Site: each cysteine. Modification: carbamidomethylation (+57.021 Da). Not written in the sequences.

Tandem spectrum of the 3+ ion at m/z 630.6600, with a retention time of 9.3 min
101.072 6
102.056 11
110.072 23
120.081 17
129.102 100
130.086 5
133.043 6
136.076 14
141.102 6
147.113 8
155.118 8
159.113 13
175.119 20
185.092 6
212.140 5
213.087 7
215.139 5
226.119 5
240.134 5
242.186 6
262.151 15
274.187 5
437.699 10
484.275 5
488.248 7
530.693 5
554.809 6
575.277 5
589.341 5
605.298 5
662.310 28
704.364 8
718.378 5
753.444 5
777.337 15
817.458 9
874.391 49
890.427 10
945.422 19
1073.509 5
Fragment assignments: {"y1 +R": 175.119, "y2 +S": 262.151, "y4 +PE": 488.248, "y5 +S": 575.277, "y6 +S": 662.310, "y7 +D": 777.337, "y8 +P": 874.391, "y8²⁺": 437.699, "y9 +A": 945.422, "b5": 605.298, "b6 +V": 704.364, "b2-CH4SO": 212.140, "Imm-E": 102.056}
Proposed peptide: KM[+15.9949]TEVVLKAPDSSPESR
Probability correct: 99%
Mods: oxidation on M2 | Protein: Nesprin-2 (SYNE2, Q8WXH0) | Protein positions: 3064-3080 | Protein's organism: Homo sapiens | Precursor neutral mass: 1888.958 Da | Order taken from the database: K1-V5, L7-K8, P14-E15

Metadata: Sample organism: Homo sapiens. The sample: material: peripheral blood mononuclear cells; treatment: inflammatory stimulation; extract: nuclear proteins; method: Q Exactive LC-MS/MS. Protease used: trypsin. Fragmentation method: HCD.